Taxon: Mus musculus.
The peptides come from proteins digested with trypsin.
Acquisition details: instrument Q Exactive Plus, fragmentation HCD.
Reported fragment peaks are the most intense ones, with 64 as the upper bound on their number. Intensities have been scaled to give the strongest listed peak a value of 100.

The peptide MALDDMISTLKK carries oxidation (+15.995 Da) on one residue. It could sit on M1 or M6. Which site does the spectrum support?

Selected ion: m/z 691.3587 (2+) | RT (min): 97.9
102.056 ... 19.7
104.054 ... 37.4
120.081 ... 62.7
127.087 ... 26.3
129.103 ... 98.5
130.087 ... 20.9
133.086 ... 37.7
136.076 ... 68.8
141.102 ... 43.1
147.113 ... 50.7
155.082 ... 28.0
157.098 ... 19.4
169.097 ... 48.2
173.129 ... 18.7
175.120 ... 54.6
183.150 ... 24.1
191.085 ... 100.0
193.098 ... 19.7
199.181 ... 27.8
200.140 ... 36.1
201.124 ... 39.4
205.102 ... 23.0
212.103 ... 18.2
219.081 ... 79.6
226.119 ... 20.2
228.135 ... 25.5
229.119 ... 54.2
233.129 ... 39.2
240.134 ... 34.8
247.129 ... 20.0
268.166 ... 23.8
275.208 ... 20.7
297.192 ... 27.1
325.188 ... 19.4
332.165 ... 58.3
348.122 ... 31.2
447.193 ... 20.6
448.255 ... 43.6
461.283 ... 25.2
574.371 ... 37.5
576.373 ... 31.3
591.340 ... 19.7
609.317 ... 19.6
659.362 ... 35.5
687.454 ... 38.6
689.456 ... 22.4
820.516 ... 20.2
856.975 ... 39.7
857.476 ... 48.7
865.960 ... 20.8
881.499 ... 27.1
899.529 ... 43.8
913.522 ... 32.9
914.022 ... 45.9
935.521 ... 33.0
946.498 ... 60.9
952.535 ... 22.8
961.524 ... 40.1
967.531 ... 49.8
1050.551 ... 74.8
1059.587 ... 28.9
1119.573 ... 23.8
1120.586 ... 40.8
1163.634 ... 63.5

Localization to M1 is in line with b2 at 219.081, y9 at 1050.551 and y10 at 1163.634; localization to M6 is not. site: M1 | peptide: M(ox)ALDDMISTLKK.

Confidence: very strong
Peak identities: 191.085 a2 | 129.103 y1-H2O | 219.081 b2 | 1050.551 y9 | 1163.634 y10 | 332.165 b3 | 147.113 y1 | 104.054 imm(M) | 659.362 precursor-CH4SO++ | 935.521 y8 | 576.373 y5 | 155.082 b2-CH4SO | 268.166 b3-CH4SO | 689.456 y6 | 130.087 y1-NH3 | 275.208 y2 | 447.193 b4